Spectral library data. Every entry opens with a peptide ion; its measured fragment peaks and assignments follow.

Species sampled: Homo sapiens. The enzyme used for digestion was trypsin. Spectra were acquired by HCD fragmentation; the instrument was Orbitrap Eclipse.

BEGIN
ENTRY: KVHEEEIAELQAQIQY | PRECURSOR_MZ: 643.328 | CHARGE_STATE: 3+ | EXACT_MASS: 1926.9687
mz;INTENSITY;assignment
120.0807;52;
129.1022;55;
131.1185;19;
133.0432;36;
133.4339;19;
136.0756;55;immonium Y
147.1135;21;
165.0543;22;
182.0815;61;y1
187.1434;25;
199.1804;38;
200.1039;25;internal QA
227.1774;20;
229.0153;42;
229.0449;35;
242.1497;47;internal LQ
255.1366;16;
265.0232;17;
292.1299;52;y2-H2O
293.1140;55;y2-NH3
419.2273;18;
519.2697;28;
522.3007;23;
531.2779;19;
533.2607;100;b9²⁺
589.8057;53;b10²⁺
625.3310;60;
626.3205;46;
653.8306;93;b11²⁺
689.3626;50;b12²⁺
689.8488;22;
721.7418;19;
726.3610;25;
752.3622;52;b6
753.3838;28;b13²⁺
865.4519;37;b7
928.4688;23;
936.4747;55;b8
1065.5270;77;b9
1075.4845;25;
1178.5989;58;b10
1313.3169;23;
1400.0197;20;
END
Conf.: 99%

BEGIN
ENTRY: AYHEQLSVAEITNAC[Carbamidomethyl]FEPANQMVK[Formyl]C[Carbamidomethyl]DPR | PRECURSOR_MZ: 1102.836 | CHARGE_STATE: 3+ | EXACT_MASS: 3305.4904
mz;INTENSITY;assignment
130.0650;5;
229.0113;11;
229.0417;18;
272.1712;100;y2
382.3124;5;
411.1933;5;
465.1675;5;
547.2220;8;y4
564.7679;5;b10²⁺
629.2612;8;b5
647.3074;7;
671.8278;7;b12²⁺
672.3120;19;y11²⁺
703.3159;31;y5
742.3489;14;b6
764.3733;6;b14²⁺
802.3957;8;y6
829.3867;9;b7
910.4402;15;b8-H2O
911.4556;7;
928.4493;13;b8
930.4410;6;
933.4213;13;y7
999.4811;13;b9
1000.4970;5;
1072.4642;11;
1128.5326;24;b10
1175.5277;12;y9
1241.6276;13;b11
1343.6226;69;y11
1345.6082;17;
1472.6542;9;y12
1473.6547;12;y12 M+1
1527.7275;10;b14
1619.7186;8;y13
1779.7767;7;y14
1964.9025;8;
END
Conf.: 90%